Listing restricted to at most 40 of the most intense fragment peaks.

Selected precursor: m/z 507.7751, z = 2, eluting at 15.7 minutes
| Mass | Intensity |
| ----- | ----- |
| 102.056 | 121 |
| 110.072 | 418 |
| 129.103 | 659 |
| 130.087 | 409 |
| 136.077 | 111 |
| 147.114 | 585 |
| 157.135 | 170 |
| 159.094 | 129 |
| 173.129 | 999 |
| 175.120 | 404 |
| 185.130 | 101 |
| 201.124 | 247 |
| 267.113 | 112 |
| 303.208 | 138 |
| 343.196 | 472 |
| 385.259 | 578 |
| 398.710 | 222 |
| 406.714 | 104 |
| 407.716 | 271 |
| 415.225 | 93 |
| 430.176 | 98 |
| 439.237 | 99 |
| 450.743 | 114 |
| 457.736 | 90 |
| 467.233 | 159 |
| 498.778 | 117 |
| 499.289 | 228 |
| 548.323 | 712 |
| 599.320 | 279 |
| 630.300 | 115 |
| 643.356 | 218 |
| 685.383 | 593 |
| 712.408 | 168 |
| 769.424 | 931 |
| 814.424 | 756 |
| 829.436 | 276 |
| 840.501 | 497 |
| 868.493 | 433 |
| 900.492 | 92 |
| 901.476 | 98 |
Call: SIEHYPIR
P(correct): 0.98
PTMs: none; Molecular formula: C46H71N13O13; Bond coverage: 5 of 7; Source protein: DNA gyrase subunit A (gyrA, A0A4P6HF42); Residues: 718-725; Observed mass: 1013.536 Da; Order taken from the database: S1-I2, P6-I7
Assigned peaks: 175.120 = y1, 385.259 = y3, 548.323 = y4, 685.383 = y5, 343.196 = y5++, 814.424 = y6, 407.716 = y6++, 201.124 = b2, 467.233 = b4, 630.300 = b5, 398.710 = y6-H2O++, 173.129 = a2, 439.237 = a4, 498.778 = parent-H2O++, 430.176 = internal EHY, 102.056 = imm(E), 110.072 = imm(H), 136.077 = imm(Y)

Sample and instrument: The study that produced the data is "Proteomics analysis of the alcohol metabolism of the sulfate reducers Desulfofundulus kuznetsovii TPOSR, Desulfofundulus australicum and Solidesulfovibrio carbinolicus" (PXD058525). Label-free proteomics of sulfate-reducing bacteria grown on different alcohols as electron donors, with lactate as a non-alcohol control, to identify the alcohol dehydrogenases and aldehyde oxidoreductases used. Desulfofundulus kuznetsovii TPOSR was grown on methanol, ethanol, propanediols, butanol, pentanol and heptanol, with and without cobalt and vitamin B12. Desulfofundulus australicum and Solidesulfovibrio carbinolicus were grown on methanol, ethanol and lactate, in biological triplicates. Experimental condition: material: cells; genotype: wild type; treatment: electron donor: methanol; dose: 20 mM; medium: sulfate basal medium with cobalt and vitamin B12; time: mid-exponential phase. Protease for the digest: trypsin. Spectra were acquired by HCD fragmentation; the instrument was Orbitrap Exploris 480.